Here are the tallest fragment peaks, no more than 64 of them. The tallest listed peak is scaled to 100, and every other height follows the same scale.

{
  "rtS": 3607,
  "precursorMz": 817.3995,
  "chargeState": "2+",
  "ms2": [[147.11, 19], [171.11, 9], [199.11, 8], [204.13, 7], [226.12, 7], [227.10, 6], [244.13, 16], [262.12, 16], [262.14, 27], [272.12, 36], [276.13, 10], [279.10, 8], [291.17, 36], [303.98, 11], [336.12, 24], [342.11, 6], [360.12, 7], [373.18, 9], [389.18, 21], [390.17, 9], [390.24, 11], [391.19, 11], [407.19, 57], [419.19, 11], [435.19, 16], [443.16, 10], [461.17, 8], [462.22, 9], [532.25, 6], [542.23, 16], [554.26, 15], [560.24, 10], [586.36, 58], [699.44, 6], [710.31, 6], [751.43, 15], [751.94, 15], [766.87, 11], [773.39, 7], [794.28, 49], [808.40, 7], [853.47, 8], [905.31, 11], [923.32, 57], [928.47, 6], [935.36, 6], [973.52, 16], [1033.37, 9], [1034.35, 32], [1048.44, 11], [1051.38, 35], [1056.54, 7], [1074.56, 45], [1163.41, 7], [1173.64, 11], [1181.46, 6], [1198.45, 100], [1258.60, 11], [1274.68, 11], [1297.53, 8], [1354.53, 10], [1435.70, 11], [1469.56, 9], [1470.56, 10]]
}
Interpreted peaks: nothing assigned
Top hit: none found
Measured neutral mass: 1632.784 Da

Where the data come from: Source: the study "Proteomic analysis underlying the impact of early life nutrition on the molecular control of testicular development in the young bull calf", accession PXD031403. The sample originates from Bos taurus. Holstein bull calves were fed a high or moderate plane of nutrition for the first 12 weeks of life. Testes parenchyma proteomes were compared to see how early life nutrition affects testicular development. Proteolysis was carried out with trypsin. Acquisition: HCD on Q Exactive.